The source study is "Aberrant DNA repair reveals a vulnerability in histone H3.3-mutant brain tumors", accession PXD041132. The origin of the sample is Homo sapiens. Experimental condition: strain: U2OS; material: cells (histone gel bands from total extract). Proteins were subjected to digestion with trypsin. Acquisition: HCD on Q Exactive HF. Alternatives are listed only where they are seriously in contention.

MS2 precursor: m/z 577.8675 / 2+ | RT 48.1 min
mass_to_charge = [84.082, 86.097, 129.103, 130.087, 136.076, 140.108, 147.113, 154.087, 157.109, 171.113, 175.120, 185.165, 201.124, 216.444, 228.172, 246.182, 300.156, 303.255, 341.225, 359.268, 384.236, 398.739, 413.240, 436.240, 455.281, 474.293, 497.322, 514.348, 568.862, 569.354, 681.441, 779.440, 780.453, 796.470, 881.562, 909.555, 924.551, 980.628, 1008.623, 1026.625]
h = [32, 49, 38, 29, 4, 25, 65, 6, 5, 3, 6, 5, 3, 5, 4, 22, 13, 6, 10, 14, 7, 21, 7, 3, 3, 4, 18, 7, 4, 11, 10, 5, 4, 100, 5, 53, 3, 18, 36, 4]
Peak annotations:
84.082 → immonium K-NH3
86.097 → immonium L/I
129.103 → y1-H2O
130.087 → y1-NH3
147.113 → y1
228.172 → y2-H2O
246.182 → y2
300.156 → K[Propionyl]D internal
341.225 → b5++
359.268 → y3
384.236 → b3
398.739 → b6++
413.240 → LK[Propionyl]D internal
455.281 → b7++
474.293 → y4
497.322 → b4
568.862 → prec-H2O++
569.354 → prec-NH3++
681.441 → b5
779.440 → b6-NH3
796.470 → b6
881.562 → a7
909.555 → b7
980.628 → a8
1008.623 → b8
Match: RQVLK[Propionyl]DLVK
P(correct): 90%
Intensity explained: 87%; Cleavages seen: 6 of 8; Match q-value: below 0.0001; Source protein: Eukaryotic translation initiation factor 3 subunit E (EIF3E, P60228); Position in protein: 271-279; Neutral mass: 1153.720 Da